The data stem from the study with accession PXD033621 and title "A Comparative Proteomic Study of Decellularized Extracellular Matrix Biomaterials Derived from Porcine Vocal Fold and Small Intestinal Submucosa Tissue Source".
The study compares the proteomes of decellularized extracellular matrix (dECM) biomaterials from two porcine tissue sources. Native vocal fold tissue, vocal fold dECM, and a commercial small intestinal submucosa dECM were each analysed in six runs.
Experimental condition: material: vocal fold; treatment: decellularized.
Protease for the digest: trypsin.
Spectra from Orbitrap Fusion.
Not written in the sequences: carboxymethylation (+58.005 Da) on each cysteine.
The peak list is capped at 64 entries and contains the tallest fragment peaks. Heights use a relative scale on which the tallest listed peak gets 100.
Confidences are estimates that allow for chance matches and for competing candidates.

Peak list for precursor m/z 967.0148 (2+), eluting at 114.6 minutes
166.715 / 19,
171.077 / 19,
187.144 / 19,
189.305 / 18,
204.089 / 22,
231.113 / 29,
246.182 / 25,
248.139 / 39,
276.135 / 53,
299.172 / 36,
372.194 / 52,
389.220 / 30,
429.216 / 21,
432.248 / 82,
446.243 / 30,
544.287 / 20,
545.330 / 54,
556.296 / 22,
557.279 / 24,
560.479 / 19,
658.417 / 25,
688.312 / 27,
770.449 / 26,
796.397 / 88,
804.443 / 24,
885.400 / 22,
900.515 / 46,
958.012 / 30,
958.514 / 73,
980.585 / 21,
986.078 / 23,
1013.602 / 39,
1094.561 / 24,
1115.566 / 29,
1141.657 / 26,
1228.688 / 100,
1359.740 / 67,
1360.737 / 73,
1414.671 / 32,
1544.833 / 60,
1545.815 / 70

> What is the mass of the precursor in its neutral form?
M = (m/z − 1.00728) × 2 = 1932.015 Da.

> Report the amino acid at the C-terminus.
Lysine (K)

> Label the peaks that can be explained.
246.182 [y2] | 248.139 [a2] | 276.135 [b2] | 299.172 [int. LGQ] | 372.194 [b3-NH3] | 389.220 [b3] | 429.216 [b4-NH3] | 432.248 [y4] | 446.243 [b4] | 545.330 [y5] | 556.296 [b5-H2O] | 557.279 [b5-NH3] | 658.417 [y6] | 688.312 [b6-NH3] | 900.515 [y8] | 958.012 [parent-H2O^2] | 958.514 [parent-NH3^2] | 1013.602 [y9] | 1141.657 [y10] | 1228.688 [y11] | 1359.740 [y12] | 1360.737 [y12+i] | 1544.833 [y14]

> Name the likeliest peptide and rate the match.
QFLGQMSQLNQLLGEVK (99%)

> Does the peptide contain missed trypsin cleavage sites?
Zero.

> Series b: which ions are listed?
b2, b3 and b4.